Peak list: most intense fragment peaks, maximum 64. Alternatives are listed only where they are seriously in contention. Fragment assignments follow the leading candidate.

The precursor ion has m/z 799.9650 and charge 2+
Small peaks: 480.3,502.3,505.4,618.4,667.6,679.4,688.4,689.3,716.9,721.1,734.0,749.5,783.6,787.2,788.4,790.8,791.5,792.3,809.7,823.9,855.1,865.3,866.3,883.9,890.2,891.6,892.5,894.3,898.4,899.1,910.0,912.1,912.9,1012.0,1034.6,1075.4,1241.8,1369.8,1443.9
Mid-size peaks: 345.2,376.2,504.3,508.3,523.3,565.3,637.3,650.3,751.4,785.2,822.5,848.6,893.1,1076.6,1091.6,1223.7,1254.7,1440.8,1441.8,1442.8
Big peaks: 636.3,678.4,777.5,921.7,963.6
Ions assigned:
* 345.2 = b1
* 376.2 = y1
* 480.3 = a2
* 508.3 = b2
* 523.3 = y2
* 565.3 = b3
* 618.4 = y3-18
* 636.3 = y3
* 637.3 = y3 isotope
* 650.3 = a4
* 678.4 = b4
* 679.4 = b4 isotope
* 749.5 = a5
* 751.4 = y4
* 777.5 = b5
* 790.8 = prec-18^2
* 822.5 = y5
* 921.7 = y6
* 963.6 = b7
* 1034.6 = y7
* 1076.6 = b8
* 1091.6 = y8
* 1223.7 = b9
* 1254.7 = y9
Possible sequences:
1. [+229.1629]-DYGIVADLFK[+229.1629] (99%)
Mass error: +2.1 ppm
Matched intensity: 67%
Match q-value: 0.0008
Source protein: Electron transfer flavoprotein subunit alpha, mitochondrial (ETFA, P13804)
Peptide ends: one end was not made by the enzyme
Residues whose order the peaks leave open: none

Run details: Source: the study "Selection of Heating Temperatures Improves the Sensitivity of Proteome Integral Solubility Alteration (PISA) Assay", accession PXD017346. The biological source of the sample is Homo sapiens. The study evaluates how the choice of heating temperatures affects the sensitivity of the proteome integral solubility alteration (PISA) thermal shift assay. Human cell line lysate was treated with a ligand (here 10 mM NAD) or control, heated at selected temperatures (52 and 54 °C), and the soluble fractions were compared by TMT-based quantitative proteomics. The sample: material: cell line lysate. Digestion was done with trypsin. The fragmentation method was CID, and the measurements were made on Orbitrap Fusion. Fragments were measured at unit resolution, so match them within 0.5 m/z.